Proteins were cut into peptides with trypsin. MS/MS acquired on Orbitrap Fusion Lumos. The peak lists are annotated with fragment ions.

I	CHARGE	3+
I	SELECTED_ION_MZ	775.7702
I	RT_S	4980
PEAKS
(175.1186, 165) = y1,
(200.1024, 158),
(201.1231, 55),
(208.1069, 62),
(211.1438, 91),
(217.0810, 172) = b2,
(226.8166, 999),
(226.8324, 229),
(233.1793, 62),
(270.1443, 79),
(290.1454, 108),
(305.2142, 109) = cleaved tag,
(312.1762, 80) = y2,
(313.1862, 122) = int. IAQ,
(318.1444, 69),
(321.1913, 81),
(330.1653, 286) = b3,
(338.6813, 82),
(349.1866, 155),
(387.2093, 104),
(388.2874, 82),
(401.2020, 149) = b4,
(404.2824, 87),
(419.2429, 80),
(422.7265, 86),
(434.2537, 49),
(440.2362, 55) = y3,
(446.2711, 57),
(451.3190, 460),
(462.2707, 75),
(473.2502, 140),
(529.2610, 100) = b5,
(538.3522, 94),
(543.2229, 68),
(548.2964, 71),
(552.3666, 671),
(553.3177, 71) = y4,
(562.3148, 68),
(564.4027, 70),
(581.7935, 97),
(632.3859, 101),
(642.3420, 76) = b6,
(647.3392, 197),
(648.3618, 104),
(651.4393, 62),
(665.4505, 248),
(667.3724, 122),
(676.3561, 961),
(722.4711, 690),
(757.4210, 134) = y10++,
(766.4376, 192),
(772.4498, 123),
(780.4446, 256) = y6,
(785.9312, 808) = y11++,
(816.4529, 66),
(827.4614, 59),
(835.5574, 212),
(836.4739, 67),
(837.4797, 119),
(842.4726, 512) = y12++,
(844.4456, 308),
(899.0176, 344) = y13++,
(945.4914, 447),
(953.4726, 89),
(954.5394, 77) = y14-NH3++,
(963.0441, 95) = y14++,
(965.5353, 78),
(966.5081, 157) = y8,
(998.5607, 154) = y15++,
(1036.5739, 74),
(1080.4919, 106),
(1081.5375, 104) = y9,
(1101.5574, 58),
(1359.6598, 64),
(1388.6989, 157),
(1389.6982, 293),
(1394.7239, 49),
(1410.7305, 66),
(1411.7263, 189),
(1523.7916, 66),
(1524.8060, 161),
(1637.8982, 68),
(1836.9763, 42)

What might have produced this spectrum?
1) TDIAQLLGK[TMTpro]DADNLLQHR (90%)

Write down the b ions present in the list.
b2, b3, b4, b5 and b6.

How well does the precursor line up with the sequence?
With a calculated m/z of 775.7664, the error comes to +4.9 ppm.

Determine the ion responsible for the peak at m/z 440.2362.
The peak at m/z 440.2362 is the ion y3, which here means the last 3 residues (QHR), charge 1+.

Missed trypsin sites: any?
1 skipped, after K9.